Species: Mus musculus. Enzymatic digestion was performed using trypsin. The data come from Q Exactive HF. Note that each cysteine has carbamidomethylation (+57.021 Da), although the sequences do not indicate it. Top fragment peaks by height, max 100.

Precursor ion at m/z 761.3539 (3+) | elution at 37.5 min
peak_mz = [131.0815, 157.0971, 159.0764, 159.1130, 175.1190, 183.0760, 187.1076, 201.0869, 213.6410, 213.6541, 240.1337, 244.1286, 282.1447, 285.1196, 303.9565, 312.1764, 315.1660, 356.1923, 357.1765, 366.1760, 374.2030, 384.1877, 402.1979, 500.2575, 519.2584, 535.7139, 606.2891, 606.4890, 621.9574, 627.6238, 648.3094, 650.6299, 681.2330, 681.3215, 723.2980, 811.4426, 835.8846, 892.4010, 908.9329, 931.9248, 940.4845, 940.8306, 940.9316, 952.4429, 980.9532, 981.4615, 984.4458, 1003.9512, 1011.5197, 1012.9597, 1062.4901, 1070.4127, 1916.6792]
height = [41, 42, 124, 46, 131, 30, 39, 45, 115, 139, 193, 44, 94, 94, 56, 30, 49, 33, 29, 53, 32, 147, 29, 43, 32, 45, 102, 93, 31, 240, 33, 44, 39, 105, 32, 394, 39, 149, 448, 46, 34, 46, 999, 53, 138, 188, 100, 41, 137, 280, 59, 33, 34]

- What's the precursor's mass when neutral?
  Using (m/z − 1.00728) × 3, the mass is 2281.040 Da.

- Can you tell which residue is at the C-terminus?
  R (arginine).

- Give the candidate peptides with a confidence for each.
  ASVGSPGGSSEAHM(ox)AEPTLSTHR (confidence 0.99)

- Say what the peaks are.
  940.9316 (y18++), 908.9329 (y18-CH4SO++), 811.4426 (y7+), 1012.9597 (y20++), 240.1337 (b3-H2O+), 981.4615 (y20-CH4SO++ M+1), 892.4010 (y17++), 384.1877 (b5-H2O+), 980.9532 (y20-CH4SO++), 1011.5197 (y9+), 175.1190 (y1+), 159.0764 (b2+), 984.4458 (y19++), 1062.4901 (y21++), 952.4429 (y19-CH4SO++), 315.1660 (b4+), 931.9248 (y18-H2O++), 159.1130 (int(SV-CO)), 201.0869 (int(EA)), 244.1286 (int(SVG)), 500.2575 (y4+), 157.0971 (int(VG)), 1003.9512 (y20-H2O++), 131.0815 (a2+), 187.1076 (int(SV)), 940.4845 (y8+), 648.3094 (y11++), 374.2030 (a5+), 312.1764 (y2+), 183.0760 (int(EA-H2O)), 402.1979 (b5+)

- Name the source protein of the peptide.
  Signal-induced proliferation-associated 1-like protein 3 (Sipa1l3, G3X9J0), residues 440 to 462.

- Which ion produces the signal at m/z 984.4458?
  Peak at m/z 984.4458, assigned y19++: the last 19 residues (SPGGSSEAHMAEPTLSTHR), charge 2+.

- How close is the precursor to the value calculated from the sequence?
  Computed m/z 761.3537, giving +0.2 ppm error.

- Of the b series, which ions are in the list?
  b2, b4 and b5.